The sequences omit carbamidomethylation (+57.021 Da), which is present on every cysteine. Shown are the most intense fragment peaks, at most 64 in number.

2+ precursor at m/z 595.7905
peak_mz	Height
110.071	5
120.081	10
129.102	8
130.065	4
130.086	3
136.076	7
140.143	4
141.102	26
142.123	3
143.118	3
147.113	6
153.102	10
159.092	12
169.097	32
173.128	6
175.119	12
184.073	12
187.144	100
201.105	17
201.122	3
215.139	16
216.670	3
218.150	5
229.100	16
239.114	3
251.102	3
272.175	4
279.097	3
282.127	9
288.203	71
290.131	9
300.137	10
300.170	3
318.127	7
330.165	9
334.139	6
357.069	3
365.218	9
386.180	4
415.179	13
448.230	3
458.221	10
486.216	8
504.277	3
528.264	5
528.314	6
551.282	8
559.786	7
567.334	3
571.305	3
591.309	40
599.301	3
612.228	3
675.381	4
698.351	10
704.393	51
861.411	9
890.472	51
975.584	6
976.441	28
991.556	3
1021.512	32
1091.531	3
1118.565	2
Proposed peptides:
* TIDYFGEFAK (99%)
Chemical formula: C57H79N11O17
Monoisotopic mass: 1189.5655 Da
Protein: Polyadenylation factor subunit 2 (A0A0F7SK32)
Protein positions: 74-83
Stretches of unproven order: T1-I2, G6-E7
Labelled peaks:
  147.113 y1
  218.150 y2
  365.218 y3
  551.282 y5
  698.351 y6
  861.411 y7
  976.441 y8
  215.139 b2
  330.165 b3
  129.102 y1-H2O
  130.086 y1-NH3
  201.122 y2-NH3
  187.144 a2
  334.139 internal FGE
  120.081 immonium F
  136.076 immonium Y
Further peaks fit a co-eluting peptide: APMWLSTDLR (2+), giving b2 169.097, y1 175.119, y2 288.203, b3 300.137, b4 486.216, y4 504.277, y5 591.309, b5 599.301, y6 704.393, y7 890.472, y8 1021.512, y9 1118.565

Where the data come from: The sample derives from Phaffia rhodozyma. Recorded for this sample: strain: CBS 6938; material: cells; time: 12 h culture; extract: K-ε-GG ubiquitin remnant peptide enrichment. Digestion of the proteins employed trypsin. Fragmentation: HCD; instrument: Q Exactive HF-X.